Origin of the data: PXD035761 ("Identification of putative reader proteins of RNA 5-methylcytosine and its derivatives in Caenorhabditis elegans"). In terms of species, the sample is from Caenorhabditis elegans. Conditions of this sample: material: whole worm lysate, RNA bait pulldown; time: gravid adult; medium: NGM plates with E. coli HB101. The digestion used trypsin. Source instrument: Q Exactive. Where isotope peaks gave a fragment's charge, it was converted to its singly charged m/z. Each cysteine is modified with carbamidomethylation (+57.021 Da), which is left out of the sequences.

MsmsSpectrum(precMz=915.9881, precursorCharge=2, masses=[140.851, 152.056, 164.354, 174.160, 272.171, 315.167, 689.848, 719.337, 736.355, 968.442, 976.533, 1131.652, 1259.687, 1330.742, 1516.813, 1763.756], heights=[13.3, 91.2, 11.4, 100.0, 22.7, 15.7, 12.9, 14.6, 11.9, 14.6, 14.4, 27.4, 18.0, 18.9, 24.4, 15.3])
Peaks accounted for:
y2 +PR 272.171
y10 1131.652
y11 +Q 1259.687
y12 +A 1330.742
y14 +GE 1516.813
b3 +NSL 315.167
Match: NSLGEAQTIANFTVLPR (0.90)
Calculated mass: 1829.9636 Da
Precursor error: -1.0 ppm
Cleavages seen: 5 of 16
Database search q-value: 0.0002
From protein: Kettin homolog (ketn-1, V6CLP5)
Protein's organism: Caenorhabditis elegans
Measured neutral mass: 1829.962 Da
Order not shown by the fragments: N1-L3, G4-E5, T8-L15, P16-R17